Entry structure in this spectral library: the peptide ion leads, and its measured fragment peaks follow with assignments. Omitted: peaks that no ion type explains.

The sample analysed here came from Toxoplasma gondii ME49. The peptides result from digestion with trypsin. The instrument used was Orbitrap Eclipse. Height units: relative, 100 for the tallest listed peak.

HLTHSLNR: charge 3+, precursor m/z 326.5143
```text
86.096/26 "imm(L/I)"
110.071/100 "imm(H)"
112.087/3 "imm(R-NH3)"
158.092/3 "y1-NH3+"
175.119/14 "y1+"
211.119/3 "int TH-CO"
223.156/9 "a2+"
239.114/2 "int TH"
245.133/3 "b4++"
251.150/19 "b2+"
272.136/8 "y2-NH3+"
289.162/8 "y2+"
304.667/6 "y5-H2O++"
313.672/2 "y5++"
352.199/4 "b3+"
402.247/8 "y3+"
471.268/3 "y4-H2O+"
489.279/21 "y4+"
```
Confidence: near certain, 99%

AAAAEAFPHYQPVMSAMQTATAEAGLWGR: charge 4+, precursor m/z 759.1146
```text
115.086/30 "a2+"
120.081/29 "imm(F)"
136.075/17 "imm(Y)"
143.081/60 "b2+"
159.091/20 "imm(W)"
173.092/18 "int TA"
175.119/20 "y1+"
214.119/60 "b3+"
285.156/19 "b4+"
343.164/23 "int AAAE"
414.200/18 "b5+"
418.222/22 "y3+"
588.327/70 "y5+"
659.365/64 "y6+"
777.866/18 "b15-NH3++"
788.406/72 "y7+"
859.445/63 "y8+"
960.490/100 "y9+"
994.481/25 "y19-NH3++"
1013.507/16 "y10-H2O+"
1031.521/45 "y10+"
1132.578/25 "y11+"
1157.533/19 "b11+"
```
Confidence: near certain, 99%

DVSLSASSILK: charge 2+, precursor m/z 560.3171
```text
86.096/43 "imm(L/I)"
129.102/15 "y1-H2O+"
147.113/10 "y1+"
173.128/26 "int SL-CO"
187.108/100 "a2+"
201.123/13 "int SL"
215.103/28 "b2+"
284.124/23 "b3-H2O+"
302.136/11 "b3+"
547.344/8 "y5+"
618.382/16 "y6+"
705.416/81 "y7+"
818.502/17 "y8+"
905.532/77 "y9+"
```
Confidence: near certain, 99%

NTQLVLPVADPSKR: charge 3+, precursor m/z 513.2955
```text
101.071/8 "imm(Q)"
169.133/16 "int PV-CO"
175.119/13 "y1+"
185.165/11 "int LV-CO"
188.103/12 "a2+"
197.128/15 "int PV"
213.160/15 "int LV"
214.156/7 "int QL-CO"
216.098/10 "b2+"
242.149/10 "int QL"
244.153/13 "y4++"
341.217/14 "int QLV"
344.156/7 "b3+"
383.192/8 "int PVAD"
435.246/72 "y8++"
487.299/100 "y4+"
491.788/26 "y9++"
602.325/10 "y5+"
651.381/9 "b6-H2O+"
673.363/34 "y6+"
772.430/16 "y7+"
869.482/96 "y8+"
982.567/20 "y9+"
1081.627/11 "y10+"
```
Confidence: near certain, 99%